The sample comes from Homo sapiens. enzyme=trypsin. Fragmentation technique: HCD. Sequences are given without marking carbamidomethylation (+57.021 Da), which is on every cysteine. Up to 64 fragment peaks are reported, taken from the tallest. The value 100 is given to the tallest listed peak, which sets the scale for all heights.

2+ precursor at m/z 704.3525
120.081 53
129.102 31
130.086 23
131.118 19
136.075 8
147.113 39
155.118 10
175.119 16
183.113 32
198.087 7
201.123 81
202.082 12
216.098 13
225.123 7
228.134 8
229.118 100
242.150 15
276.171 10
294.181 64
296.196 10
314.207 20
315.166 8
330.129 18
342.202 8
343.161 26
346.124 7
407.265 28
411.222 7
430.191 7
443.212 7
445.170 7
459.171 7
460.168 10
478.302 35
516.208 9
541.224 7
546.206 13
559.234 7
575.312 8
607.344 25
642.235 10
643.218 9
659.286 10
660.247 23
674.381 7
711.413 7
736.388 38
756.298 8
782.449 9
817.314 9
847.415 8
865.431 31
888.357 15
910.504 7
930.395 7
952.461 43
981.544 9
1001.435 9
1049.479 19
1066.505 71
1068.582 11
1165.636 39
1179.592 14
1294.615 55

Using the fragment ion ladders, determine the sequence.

Precursor at m/z 704.3525 and 2+, hence neutral mass 1406.690 Da.

y series, reading in from the C-terminus, initial value water plus a proton (19.018):
y1 147.113: +128.095 = K
y2 294.181: +147.068 = F
y3 407.265: +113.084 = L/I
y4 478.302: +71.037 = A
y5 607.344: +129.042 = E
y6 736.388: +129.044 = E
y7 865.431: +129.043 = E
y8 952.461: +87.030 = S
y9 1066.505: +114.044 = N
y10 1179.592: +113.087 = L/I
y11 1294.615: +115.023 = possibly D
What remains between the final y ion and the whole peptide (MH+)? 113.08 = L/I

b ions: N-terminus first, starting mass one proton (1.007):
b2 229.118: +228.111 = tentatively D + L/I, or E + V, or M + P, order unknown
b3 342.202: +113.084 = L/I
b ion 930.395: +588.193 = a gap, left open
b ion 1001.435: +71.040 = A
From the last b ion to the whole peptide (MH+ - H2O): 388.25 = a gap, left open

The steps fix L[gap 115.023]LNSEEEALFK, where a mass stands for residues that they leave open. Mass does not tell L from I, so L stands for either.

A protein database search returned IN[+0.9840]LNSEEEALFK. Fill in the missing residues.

Gap 115.023 -> N[+0.9840] (115.027)
Its calculated mass is 1406.693 Da, and the precursor gives 1406.690.

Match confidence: firm
Assignments: Imm-F (120.081) | y(1)-H2O (129.102) | y(1)-NH3 (130.086) | y(1) (147.113) | a(2) (201.123) | internal-NS (202.082) | internal-LN (228.134) | b(2) (229.118) | y(2)-H2O (276.171) | y(2) (294.181) | a(3) (314.207) | internal-LNS (315.166) | internal-EEA (330.129) | b(3) (342.202) | internal-N[+0.9840]LN (343.161) | internal-SEE (346.124) | y(3) (407.265) | internal-N[+0.9840]LNS (430.191) | internal-EEAL (443.212) | internal-EEEA (459.171) | internal-NSEE (460.168) | y(4) (478.302) | y(5) (607.344) | y(6) (736.388) | y(7)-H2O (847.415) | y(7) (865.431) | b(8) (930.395) | y(8) (952.461) | b(9) (1001.435) | y(9)-NH3 (1049.479) | y(9) (1066.505) | y(10) (1179.592) | y(11) (1294.615)